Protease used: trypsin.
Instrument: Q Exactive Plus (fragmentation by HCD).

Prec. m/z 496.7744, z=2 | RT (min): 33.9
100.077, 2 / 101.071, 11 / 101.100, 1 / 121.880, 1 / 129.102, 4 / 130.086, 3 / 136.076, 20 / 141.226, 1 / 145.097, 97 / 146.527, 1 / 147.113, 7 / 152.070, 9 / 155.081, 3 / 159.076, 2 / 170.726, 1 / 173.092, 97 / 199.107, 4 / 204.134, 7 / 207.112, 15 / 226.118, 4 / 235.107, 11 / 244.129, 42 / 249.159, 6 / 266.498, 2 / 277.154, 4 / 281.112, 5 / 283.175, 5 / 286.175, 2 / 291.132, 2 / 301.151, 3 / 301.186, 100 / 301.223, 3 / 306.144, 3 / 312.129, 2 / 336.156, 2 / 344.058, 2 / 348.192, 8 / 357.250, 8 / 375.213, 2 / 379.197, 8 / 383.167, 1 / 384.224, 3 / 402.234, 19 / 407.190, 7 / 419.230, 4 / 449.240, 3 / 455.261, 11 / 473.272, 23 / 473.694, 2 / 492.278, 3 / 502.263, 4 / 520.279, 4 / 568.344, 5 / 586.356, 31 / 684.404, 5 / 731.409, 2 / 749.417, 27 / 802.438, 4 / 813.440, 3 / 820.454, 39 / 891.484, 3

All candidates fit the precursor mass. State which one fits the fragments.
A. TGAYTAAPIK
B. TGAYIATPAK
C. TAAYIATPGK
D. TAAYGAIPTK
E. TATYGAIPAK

Chosen: C (TAAYIATPGK). Matching b and y ions: 4 for A, 3 for B, 14 for C, 9 for D and 4 for E.

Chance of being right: 0.99
Fragment annotation:
129.102  y1-H2O
130.086  y1-NH3
136.076  imm(Y)
145.097  a2
147.113  y1
155.081  b2-H2O
173.092  b2
199.107  int. TP
204.134  y2
207.112  int. AY-CO
226.118  b3-H2O
235.107  int. AY
244.129  b3
249.159  int. YI-CO
277.154  int. YI
283.175  y3-H2O
286.175  int. IAT
301.186  y3
306.144  int. AAY
348.192  int. AYI
375.213  y7^2+
379.197  a4
384.224  y4-H2O
402.234  y4
407.190  b4
419.230  int. AAYI
449.240  int. YIAT
455.261  y5-H2O
473.272  y5
492.278  a5
502.263  b5-H2O
520.279  b5
568.344  y6-H2O
586.356  y6
731.409  y7-H2O
749.417  y7
802.438  y8-H2O
820.454  y8
891.484  y9